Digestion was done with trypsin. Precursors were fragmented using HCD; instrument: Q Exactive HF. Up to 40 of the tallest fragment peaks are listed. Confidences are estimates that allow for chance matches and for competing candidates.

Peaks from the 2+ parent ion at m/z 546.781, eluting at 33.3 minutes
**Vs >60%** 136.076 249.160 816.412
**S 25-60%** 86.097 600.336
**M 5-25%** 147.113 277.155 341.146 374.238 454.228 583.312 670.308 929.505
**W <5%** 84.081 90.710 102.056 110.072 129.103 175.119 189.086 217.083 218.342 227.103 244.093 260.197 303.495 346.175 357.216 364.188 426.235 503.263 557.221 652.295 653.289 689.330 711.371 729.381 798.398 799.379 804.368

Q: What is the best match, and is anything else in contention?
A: YISEPENLK
ID confidence: almost certain

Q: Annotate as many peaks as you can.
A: 249.16 [a2], 136.08 [immonium Y], 816.41 [y7], 600.34 [y5], 86.10 [immonium L/I], 277.16 [b2], 341.15 [int. PEN], 374.24 [y3], 454.23 [int. PENL], 147.11 [y1], 583.31 [y5-NH3], 929.51 [y8], 729.38 [y6], 129.10 [y1-H2O], 260.20 [y2], 227.10 [int. EP], 217.08 [int. SE], 711.37 [y6-H2O], 84.08 [immonium K-NH3], 798.40 [y7-H2O], 189.09 [int. SE-CO], 357.22 [y3-NH3], 102.06 [immonium E], 799.38 [y7-NH3], 346.18 [b3-H2O], 244.09 [int. EN], 364.19 [b3]

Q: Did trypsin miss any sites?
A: None present.

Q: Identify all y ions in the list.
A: y1, y2, y3, y5, y6, y7 and y8.